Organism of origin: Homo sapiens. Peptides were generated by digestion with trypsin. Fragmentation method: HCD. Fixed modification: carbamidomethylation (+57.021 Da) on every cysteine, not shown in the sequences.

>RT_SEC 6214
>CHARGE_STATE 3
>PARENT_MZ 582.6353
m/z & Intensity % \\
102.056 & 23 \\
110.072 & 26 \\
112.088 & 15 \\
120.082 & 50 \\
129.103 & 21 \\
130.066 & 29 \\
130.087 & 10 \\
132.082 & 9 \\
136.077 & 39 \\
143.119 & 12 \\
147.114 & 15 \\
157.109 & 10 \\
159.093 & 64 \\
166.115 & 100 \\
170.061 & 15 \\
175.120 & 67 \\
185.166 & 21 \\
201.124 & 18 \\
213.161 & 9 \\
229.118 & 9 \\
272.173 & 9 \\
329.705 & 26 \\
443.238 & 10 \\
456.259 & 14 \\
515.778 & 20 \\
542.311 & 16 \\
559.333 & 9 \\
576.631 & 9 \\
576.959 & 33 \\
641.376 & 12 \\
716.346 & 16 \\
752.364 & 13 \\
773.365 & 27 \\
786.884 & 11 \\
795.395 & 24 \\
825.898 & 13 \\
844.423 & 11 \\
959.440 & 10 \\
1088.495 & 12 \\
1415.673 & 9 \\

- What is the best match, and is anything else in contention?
  1. RGLEMEGWEVVERR	very strong

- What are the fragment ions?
  175.120 = y1, 166.115 = y2++, 559.333 = y4, 329.705 = y5++, 515.778 = y8++, 795.395 = y13++, 456.259 = b4, 716.346 = b6, 773.365 = b7, 959.440 = b8, 1088.495 = b9, 1415.673 = b12, 157.109 = y1-H2O, 443.238 = y3-NH3, 542.311 = y4-NH3, 641.376 = y5-NH3, 786.884 = y13-NH3++, 576.631 = parent-H2O+++, 576.959 = parent-NH3+++, 201.124 = int(EV-CO), 229.118 = int(EV), 102.056 = imm. E, 112.088 = imm. R-NH3, 159.093 = imm. W

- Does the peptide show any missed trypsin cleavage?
  Missed after R1 and R13; count 2.